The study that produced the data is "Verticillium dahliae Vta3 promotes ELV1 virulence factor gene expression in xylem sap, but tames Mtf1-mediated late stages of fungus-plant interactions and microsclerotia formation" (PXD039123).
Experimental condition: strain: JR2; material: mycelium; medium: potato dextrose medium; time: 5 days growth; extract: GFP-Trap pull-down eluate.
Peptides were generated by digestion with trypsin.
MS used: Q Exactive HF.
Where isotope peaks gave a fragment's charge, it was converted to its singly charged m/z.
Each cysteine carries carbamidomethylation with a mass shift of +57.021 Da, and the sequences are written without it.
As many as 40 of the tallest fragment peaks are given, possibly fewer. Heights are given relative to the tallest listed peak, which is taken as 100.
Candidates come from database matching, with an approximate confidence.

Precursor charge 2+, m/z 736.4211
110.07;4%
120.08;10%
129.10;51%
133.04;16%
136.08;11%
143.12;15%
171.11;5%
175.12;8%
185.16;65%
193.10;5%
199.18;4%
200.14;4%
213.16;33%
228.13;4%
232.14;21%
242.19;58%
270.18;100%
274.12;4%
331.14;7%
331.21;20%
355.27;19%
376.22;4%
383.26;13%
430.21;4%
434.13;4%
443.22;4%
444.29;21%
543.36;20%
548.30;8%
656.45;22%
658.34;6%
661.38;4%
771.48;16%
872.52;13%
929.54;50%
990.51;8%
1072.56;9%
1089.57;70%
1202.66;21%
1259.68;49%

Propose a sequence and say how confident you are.
LVGLCGTDIVIVGR - confident, 99%

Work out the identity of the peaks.
y1+ at 175.12; y2+ at 232.14; y3+ at 331.21; y4+ at 444.29; y5+ at 543.36; y6+ at 656.45; y7+ at 771.48; y8+ at 872.52; y9+ at 929.54; y10+ at 1089.57; y11+ at 1202.66; y12+ at 1259.68; b2+ at 213.16; b3+ at 270.18; b4+ at 383.26; y10-NH3+ at 1072.56; a2+ at 185.16; a3+ at 242.19; a4+ at 355.27; internal-GL-CO at 143.12; internal-GL at 171.11; internal-LC at 274.12; internal-GLC at 331.14; internal-VGLC at 430.21; internal-CGTD at 434.13; imm(C(cam)) at 133.04